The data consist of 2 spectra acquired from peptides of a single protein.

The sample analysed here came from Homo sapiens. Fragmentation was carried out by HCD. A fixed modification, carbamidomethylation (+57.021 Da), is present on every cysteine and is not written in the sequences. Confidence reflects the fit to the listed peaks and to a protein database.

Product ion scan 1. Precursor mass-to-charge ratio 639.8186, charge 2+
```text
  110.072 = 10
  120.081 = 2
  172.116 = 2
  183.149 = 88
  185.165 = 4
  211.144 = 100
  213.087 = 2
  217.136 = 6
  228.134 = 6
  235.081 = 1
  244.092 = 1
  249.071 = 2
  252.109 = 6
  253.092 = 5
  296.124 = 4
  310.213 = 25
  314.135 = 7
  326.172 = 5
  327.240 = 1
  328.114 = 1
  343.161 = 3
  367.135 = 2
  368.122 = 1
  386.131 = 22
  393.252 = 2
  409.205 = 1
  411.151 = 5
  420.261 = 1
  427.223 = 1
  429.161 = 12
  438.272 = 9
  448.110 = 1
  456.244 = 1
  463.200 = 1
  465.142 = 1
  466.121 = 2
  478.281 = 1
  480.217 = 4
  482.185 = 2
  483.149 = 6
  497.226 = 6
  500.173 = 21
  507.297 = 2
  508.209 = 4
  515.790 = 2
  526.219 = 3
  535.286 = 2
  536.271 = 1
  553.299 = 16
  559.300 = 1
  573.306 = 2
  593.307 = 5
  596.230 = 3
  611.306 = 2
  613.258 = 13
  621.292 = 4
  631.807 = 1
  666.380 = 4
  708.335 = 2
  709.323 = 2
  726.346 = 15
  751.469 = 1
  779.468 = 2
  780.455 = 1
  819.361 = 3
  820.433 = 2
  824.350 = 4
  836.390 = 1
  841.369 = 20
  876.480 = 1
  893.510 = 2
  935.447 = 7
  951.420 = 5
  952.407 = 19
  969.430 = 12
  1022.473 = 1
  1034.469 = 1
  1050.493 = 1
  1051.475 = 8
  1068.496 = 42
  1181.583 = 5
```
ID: PLVQDLLNHDD (prob. 99%)
Fragment matches:
249.071,y2
386.131,y3
500.173,y4
613.258,y5
726.346,y6
841.369,y7
969.430,y8
1068.496,y9
1181.583,y10
211.144,b2
310.213,b3
438.272,b4
553.299,b5
666.380,b6
779.468,b7
893.510,b8
515.790,b9++
573.306,b10++
368.122,y3-H2O
483.149,y4-NH3
596.230,y5-NH3
708.335,y6-H2O
709.323,y6-NH3
824.350,y7-NH3
951.420,y8-H2O
952.407,y8-NH3
1050.493,y9-H2O
1051.475,y9-NH3
420.261,b4-H2O
535.286,b5-H2O
536.271,b5-NH3
876.480,b8-NH3
183.149,a2
751.469,a7
228.134,int. VQ
244.092,int. QD
252.109,int. NH
253.092,int. HD
343.161,int. VQD
367.135,int. NHD
456.244,int. LVQD
478.281,int. LLNH
480.217,int. LNHD
110.072,immonium H

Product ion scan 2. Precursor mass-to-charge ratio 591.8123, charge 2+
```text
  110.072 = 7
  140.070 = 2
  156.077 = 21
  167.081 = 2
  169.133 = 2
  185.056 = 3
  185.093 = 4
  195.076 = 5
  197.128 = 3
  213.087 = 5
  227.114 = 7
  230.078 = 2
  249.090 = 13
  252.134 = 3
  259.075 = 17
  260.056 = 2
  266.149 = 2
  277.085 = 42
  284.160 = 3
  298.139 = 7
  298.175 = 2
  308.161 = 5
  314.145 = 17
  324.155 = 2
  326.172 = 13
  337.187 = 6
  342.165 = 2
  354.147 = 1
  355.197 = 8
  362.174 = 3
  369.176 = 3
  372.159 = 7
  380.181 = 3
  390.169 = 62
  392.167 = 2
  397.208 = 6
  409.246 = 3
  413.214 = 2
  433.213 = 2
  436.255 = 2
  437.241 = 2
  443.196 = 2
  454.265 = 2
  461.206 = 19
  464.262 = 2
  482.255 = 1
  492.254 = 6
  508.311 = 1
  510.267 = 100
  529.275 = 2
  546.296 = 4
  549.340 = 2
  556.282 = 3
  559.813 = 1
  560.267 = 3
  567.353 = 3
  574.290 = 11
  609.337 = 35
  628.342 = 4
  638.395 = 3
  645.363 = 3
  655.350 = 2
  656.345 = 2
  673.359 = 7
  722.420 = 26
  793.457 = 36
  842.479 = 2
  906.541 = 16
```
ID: M[Oxidation]ELALVPVSAH (prob. 99%)
Fragment matches:
156.077,y1
227.114,y2
314.145,y3
413.214,y4
510.267,y5
609.337,y6
722.420,y7
793.457,y8
906.541,y9
277.085,b2
390.169,b3
461.206,b4
574.290,b5
673.359,b6
492.254,y5-H2O
213.087,b2-CH4SO
259.075,b2-H2O
326.172,b3-CH4SO
372.159,b3-H2O
397.208,b4-CH4SO
443.196,b4-H2O
556.282,b5-H2O
655.350,b6-H2O
249.090,a2
362.174,a3
433.213,a4
546.296,a5
645.363,a6
559.813,precursor-CH4SO++
169.133,int. VP-CO
197.128,int. VP
266.149,int. PVS-H2O
284.160,int. PVS
355.197,int. PVSA
110.072,immonium H

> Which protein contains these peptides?
Advillin (AVIL, O75366).

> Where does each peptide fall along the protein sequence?
MELALVPVSAH (24-34), PLVQDLLNHDD (271-281).

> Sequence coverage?
Residues covered: 22; residues in the protein: 819; coverage: 3%.